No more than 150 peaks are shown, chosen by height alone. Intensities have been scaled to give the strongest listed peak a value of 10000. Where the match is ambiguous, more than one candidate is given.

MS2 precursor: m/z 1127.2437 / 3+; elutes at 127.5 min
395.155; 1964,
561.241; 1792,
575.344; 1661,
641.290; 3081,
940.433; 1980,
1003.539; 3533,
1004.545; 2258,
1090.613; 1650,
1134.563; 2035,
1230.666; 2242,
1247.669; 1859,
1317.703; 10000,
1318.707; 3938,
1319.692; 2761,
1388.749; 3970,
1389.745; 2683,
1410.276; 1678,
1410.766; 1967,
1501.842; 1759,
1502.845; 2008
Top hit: GADMSVPDEKGNPPLWLALASNLEDIASTLVR (0.60); or another sequence or form (0.40)
Peaks accounted for:
ion	m/z
b(6)	561.241
y(5)	575.344
b(13)-NH3++	641.290
y(9)	1003.539
y(9) iso1	1004.545
y(11)	1230.666
y(12)	1317.703
y(12) iso1	1318.707
y(13)	1388.749
y(13) iso1	1389.745
y(26)++	1410.276
y(26)++ iso1	1410.766
y(14)	1501.842
y(14) iso1	1502.845

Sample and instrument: Sample origin: Mus musculus. Proteolysis: trypsin. The fragmentation method was HCD, and the measurements were made on Orbitrap Exploris 480.